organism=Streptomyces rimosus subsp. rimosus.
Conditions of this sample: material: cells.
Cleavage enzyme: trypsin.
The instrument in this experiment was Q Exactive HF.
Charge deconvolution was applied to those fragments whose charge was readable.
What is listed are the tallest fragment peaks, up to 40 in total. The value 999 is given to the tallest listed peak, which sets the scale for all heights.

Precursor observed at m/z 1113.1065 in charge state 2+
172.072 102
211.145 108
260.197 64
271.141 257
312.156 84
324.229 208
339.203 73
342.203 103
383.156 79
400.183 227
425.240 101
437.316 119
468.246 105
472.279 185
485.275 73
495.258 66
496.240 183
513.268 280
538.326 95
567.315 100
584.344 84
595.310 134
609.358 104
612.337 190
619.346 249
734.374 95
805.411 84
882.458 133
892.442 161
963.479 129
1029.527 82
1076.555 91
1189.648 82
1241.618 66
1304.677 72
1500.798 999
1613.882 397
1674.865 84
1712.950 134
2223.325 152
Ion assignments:
y2 +LK 260.197
y4 +PD 472.279
y5 +F 619.346
y6 +D 734.374
y7 +A 805.411
y8 +S 892.442
y9 +A 963.479
y10 +L 1076.555
y11 +I 1189.648
y12 +D 1304.677
y14 +PV 1500.798
y15 +L 1613.882
y16 +V 1712.950
b2 +NG 172.072
b3 +V 271.141
b4 +E 400.183
b5 +L 513.268
b6 +V 612.337
b4-NH3 383.156
b5-H2O 495.258
b5-NH3 496.240
b6-NH3 595.310
a5 485.275
a6 584.344
internal-LP 211.145
internal-PVD 312.156
internal-VEL 342.203
internal-LPVD 425.240
internal-PVDIL 538.326
internal-PVDILA 609.358
Leading candidate: NGVELVLPVDILASADFPDLK
Reliability: 99%
Molecular formula: C102H165N23O32
Calculated monoisotopic mass: 2224.1991 Da
Intensity explained: 82%
Bonds covered: 16 of 20
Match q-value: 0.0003
From protein: Phosphoglycerate kinase (pgk, A0ABY3ZB14)
Residues: 261-281
Neutral mass: 2224.198 Da
Residues whose order the peaks leave open: N1-G2, P8-V9, P18-D19, L20-K21